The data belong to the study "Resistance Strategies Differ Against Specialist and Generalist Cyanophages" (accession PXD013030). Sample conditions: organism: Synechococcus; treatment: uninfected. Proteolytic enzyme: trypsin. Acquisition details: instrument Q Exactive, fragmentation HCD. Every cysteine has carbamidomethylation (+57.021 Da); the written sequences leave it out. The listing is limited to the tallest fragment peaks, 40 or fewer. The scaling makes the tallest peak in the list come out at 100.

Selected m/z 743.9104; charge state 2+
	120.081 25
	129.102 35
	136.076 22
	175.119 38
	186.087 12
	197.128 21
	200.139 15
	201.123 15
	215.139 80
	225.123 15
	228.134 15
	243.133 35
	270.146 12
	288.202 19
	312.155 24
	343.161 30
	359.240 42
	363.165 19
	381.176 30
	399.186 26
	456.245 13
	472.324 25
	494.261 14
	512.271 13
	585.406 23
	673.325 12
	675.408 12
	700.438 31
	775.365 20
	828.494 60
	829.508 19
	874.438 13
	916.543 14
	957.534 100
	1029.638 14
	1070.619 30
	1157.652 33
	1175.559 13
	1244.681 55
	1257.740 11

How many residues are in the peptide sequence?
Length: 13 residues.

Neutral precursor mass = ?
1485.806 Da, i.e. (m/z − 1.00728) × 2.

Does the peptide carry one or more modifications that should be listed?
No, nothing to report.

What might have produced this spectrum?
ELSSLEQDLLALR (very high)

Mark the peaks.
175.119,y1+
201.123,int. LS
215.139,a2+
225.123,b2-H2O+
243.133,b2+
288.202,y2+
312.155,b3-H2O+
359.240,y3+
399.186,b4-H2O+
472.324,y4+
512.271,b5-H2O+
585.406,y5+
700.438,y6+
828.494,y7+
957.534,y8+
1070.619,y9+
1157.652,y10+
1244.681,y11+

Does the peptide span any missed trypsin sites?
None.

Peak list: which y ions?
y1, y2, y3, y4, y5, y6, y7, y8, y9, y10 and y11.